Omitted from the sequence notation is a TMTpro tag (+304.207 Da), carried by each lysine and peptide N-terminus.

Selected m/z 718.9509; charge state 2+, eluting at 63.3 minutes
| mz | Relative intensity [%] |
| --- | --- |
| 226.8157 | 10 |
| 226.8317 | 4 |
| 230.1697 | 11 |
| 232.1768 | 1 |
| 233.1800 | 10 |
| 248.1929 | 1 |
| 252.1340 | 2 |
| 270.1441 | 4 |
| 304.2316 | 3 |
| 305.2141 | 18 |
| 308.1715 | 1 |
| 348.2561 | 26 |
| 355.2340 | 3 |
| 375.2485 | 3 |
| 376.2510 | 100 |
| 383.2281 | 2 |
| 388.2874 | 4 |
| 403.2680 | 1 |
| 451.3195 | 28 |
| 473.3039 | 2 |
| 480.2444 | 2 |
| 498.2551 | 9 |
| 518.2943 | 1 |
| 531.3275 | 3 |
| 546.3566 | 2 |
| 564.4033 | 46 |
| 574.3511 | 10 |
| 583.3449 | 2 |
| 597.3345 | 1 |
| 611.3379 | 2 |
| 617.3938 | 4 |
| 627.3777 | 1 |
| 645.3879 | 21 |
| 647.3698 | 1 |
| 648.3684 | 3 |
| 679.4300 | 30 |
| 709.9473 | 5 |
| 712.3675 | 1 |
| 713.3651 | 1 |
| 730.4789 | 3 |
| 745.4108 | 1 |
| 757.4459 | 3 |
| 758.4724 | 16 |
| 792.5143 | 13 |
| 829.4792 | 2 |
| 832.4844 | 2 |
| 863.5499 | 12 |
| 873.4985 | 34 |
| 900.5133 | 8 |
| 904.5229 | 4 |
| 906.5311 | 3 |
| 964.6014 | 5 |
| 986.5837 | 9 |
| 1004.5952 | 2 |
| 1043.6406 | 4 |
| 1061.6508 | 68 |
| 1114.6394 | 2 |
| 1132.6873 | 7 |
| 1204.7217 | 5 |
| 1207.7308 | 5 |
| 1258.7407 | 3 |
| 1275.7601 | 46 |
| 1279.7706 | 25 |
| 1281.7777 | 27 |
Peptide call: APTAIDLK - 0.99
PTMs: only the fixed ones | Elemental formula: C53[13C]14H115N11[15N]4O18 | Error: -1.6 ppm | Matched intensity: 69% | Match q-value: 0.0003 | From protein: Putative transferase (Bd3156, Q6MIJ9) | Observed mass: 1435.887 Da
Labelled peaks: 252.1340 (internal PTA-H2O); 270.1441 (internal PTA); 305.2141 (tag ion); 348.2561 (a1); 376.2510 (b1); 383.2281 (internal PTAI); 451.3195 (y1); 473.3039 (b2); 498.2551 (internal PTAID); 531.3275 (y7++); 546.3566 (a3); 564.4033 (y2); 574.3511 (b3); 611.3379 (internal PTAIDL); 617.3938 (a4); 627.3777 (b4-H2O); 645.3879 (b4); 679.4300 (y3); 709.9473 (precursor-H2O++); 730.4789 (a5); 758.4724 (b5); 792.5143 (y4); 863.5499 (y5); 873.4985 (b6); 964.6014 (y6); 986.5837 (b7); 1043.6406 (y7-H2O); 1061.6508 (y7)

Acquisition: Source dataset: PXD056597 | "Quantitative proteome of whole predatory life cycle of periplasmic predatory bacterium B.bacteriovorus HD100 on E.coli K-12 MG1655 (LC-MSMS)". The sample material stems from Bdellovibrio bacteriovorus HD100. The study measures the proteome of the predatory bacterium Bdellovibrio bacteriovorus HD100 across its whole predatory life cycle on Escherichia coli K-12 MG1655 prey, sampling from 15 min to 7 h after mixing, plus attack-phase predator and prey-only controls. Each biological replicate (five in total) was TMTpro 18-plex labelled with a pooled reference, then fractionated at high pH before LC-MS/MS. Peptides were produced with trypsin as the protease. MS/MS acquired on Orbitrap Fusion Lumos.